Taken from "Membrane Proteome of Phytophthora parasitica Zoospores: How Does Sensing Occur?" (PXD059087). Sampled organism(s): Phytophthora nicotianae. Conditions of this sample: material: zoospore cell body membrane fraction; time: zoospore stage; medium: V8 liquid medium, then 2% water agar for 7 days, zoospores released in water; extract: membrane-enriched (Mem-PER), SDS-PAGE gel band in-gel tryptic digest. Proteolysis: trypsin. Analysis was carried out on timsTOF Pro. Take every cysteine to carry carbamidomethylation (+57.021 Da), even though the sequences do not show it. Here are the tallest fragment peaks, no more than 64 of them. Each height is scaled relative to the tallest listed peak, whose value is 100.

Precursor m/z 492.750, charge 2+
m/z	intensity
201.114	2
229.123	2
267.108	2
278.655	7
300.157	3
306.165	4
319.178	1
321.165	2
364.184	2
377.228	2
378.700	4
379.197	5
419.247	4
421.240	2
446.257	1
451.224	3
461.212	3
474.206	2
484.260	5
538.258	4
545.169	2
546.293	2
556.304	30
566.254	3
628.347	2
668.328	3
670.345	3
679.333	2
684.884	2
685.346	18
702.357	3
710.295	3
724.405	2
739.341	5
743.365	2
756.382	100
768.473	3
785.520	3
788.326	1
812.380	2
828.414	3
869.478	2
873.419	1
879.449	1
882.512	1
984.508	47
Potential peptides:
- DIAEHLMR | secure, 99%
PTMs: none | Molecular formula: C41H69N13O13S | Monoisotopic mass: 983.4859 Da | Intensity explained: 61% | Cleavages seen: 6 of 7 | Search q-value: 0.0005 | Source protein: Glycerol-3-phosphate dehydrogenase (AM587_10005591, W2GX94) | Residues: 500-507 | Residues the ladder does not order: M7-R8
Fragment matches:
201.114	2	unassigned
229.123	2	unassigned
267.108	2	internal EH
278.655	7	y4²⁺
300.157	3	b3
306.165	4	y2
319.178	1	unassigned
321.165	2	unassigned
364.184	2	unassigned
377.228	2	unassigned
378.700	4	y6²⁺
379.197	5	unassigned
419.247	4	y3
421.240	2	unassigned
446.257	1	unassigned
451.224	3	unassigned
461.212	3	unassigned
474.206	2	unassigned
484.260	5	unassigned
538.258	4	unassigned
545.169	2	unassigned
546.293	2	unassigned
556.304	30	y4
566.254	3	b5
628.347	2	unassigned
668.328	3	y5-NH3
670.345	3	unassigned
679.333	2	b6
684.884	2	unassigned
685.346	18	y5
702.357	3	unassigned
710.295	3	unassigned
724.405	2	unassigned
739.341	5	y6-NH3
743.365	2	unassigned
756.382	100	y6
768.473	3	unassigned
785.520	3	unassigned
788.326	1	unassigned
812.380	2	unassigned
828.414	3	unassigned
869.478	2	y7
873.419	1	unassigned
879.449	1	unassigned
882.512	1	unassigned
984.508	47	unassigned